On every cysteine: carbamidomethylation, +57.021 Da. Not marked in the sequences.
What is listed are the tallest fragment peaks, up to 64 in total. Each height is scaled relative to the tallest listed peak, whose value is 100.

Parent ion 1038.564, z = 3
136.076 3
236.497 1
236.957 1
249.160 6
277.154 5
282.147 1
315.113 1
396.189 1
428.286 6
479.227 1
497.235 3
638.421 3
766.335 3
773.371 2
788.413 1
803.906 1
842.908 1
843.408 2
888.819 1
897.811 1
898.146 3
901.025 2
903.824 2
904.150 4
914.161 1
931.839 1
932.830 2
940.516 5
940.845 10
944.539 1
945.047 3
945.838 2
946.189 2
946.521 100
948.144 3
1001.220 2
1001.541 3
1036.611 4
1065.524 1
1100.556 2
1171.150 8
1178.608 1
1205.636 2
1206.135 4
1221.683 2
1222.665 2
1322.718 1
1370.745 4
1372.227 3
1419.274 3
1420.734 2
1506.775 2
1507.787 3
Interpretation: LYPPSNTPGDALSPGGGLRPNGQTKPLPALK (confidence 90%)
Modifications: none; Formula: C139H225N39O42; Calculated monoisotopic mass: 3112.6669 Da; Matched intensity: 25%; Cleavages seen: 9 of 30; Measured neutral mass: 3112.670 Da; Order not shown by the fragments: L1-Y2, P4-N6, P8-D10, A11-L12, P14-K25, P26-L27, P28-K31
Peak labels: {"y4": 428.286, "y6": 638.421, "y18(2+)": 901.025, "y19(2+)": 944.539, "y21(2+)": 1036.611, "y24(2+)": 1171.150, "y25(2+)": 1221.683, "y28(2+)": 1370.745, "y28(3+)": 914.161, "y29(2+)": 1419.274, "b2": 277.154, "b7": 773.371, "a2": 249.160, "internal PPS": 282.147, "internal PPSN": 396.189, "internal PPSNT": 497.235, "imm Y": 136.076, "y19(2+)+i": 945.047}

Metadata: Sample organism: Homo sapiens. Sample details: strain: HEK293T; medium: DMEM with 10% fetal calf serum and 2 mM glutamine; method: Q Exactive, HCD, label-free. Frag. method: HCD.